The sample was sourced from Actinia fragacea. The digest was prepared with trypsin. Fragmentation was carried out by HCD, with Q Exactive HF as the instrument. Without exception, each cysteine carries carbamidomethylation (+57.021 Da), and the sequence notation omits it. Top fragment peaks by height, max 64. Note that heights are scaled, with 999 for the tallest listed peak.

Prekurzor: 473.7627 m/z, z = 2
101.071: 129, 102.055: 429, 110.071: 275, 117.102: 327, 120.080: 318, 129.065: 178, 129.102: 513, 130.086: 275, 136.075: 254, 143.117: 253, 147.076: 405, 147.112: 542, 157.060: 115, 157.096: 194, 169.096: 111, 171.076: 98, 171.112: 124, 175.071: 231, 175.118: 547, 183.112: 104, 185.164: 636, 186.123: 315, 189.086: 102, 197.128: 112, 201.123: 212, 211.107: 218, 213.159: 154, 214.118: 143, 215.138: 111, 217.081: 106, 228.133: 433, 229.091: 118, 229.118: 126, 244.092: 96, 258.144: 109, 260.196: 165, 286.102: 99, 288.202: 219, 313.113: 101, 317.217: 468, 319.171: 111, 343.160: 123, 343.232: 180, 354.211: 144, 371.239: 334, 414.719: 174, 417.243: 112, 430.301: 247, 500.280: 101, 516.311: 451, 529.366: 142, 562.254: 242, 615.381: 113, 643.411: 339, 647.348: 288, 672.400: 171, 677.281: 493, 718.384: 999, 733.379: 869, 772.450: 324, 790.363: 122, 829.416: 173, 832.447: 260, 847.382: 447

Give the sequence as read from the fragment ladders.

For the precursor at m/z 473.7627 in charge state 2+, the neutral mass is 945.511 Da.

y series, reading in from the C-terminus, initial value water plus a proton (19.018):
y1 147.112: +128.094 = K
y2 260.196: +113.084 = L/I
y3 317.217: +57.021 = G
y4 430.301: +113.084 = L/I
y5 529.366: +99.065 = V
y6 643.411: +114.045 = N
y7 772.450: +129.039 = E
Going from the last y ion to the whole peptide (MH+): 174.07 = tentatively S + S

Partial sequence: <174.07>ENVLGLK. Any L could be I.

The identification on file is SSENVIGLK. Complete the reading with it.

- SS: calculated 174.064, observed 174.07
Peptide mass: 945.513 Da (calculated).

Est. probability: 0.99
Annotated peaks: 147.112 [y1], 129.102 [y1-H2O], 317.217 [y3], 102.055 [Imm-E], 147.076 [a2], 643.411 [y6], 772.450 [y7], 130.086 [y1-NH3], 430.301 [y4], 175.071 [b2], 260.196 [y2], 529.366 [y5], 343.160 [internal ENV], 157.060 [b2-H2O], 286.102 [b3-H2O]